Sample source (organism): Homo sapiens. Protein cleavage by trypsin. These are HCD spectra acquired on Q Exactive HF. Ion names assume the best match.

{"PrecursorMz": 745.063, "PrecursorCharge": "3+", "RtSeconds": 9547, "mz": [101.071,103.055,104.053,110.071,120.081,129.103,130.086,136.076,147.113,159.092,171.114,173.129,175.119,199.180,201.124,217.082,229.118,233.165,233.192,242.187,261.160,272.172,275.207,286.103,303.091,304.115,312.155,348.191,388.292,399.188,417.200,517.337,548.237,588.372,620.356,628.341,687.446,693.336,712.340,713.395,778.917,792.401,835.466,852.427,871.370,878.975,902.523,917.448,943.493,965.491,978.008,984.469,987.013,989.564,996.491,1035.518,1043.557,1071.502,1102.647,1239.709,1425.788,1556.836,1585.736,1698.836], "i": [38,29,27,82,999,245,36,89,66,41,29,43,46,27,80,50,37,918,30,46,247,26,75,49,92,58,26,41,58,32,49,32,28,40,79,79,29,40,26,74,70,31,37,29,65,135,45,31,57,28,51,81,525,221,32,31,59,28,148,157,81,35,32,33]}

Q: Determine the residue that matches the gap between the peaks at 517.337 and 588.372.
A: They sit 71.035 apart, and that matches alanine (A) (residue mass 71.037).

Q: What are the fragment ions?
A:
ion	m/z
y1	147.11
y2	275.21
y3	388.29
y4	517.34
y5	588.37
y6	687.45
y8	902.52
y9	989.56
y10	1102.65
y11	1239.71
y11^2	620.36
y12	1425.79
y12^2	713.40
y13	1556.84
y13^2	778.92
y14^2	835.47
y15^2	878.98
y16^2	943.49
y17^2	987.01
y18^2	1043.56
b2	261.16
b3	348.19
y1-H2O	129.10
y1-NH3	130.09
y17-H2O^2	978.01
b15-H2O	1698.84
b18-NH3^2	1035.52
a2	233.17
internal VA	171.11
internal LS-CO	173.13
internal LS	201.12
internal SE	217.08
internal LK	242.19
internal SES-H2O	286.10
internal SES	304.12
internal LSES	417.20
imm(Q)	101.07
imm(M)	104.05
imm(H)	110.07
imm(F)	120.08
imm(W)	159.09

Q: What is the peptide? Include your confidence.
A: FLSESLMWHISSQVAELKK
Est. probability: 99%

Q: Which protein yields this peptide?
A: Nck-associated protein 1 (NCKAP1, Q9Y2A7), residues 850 to 868.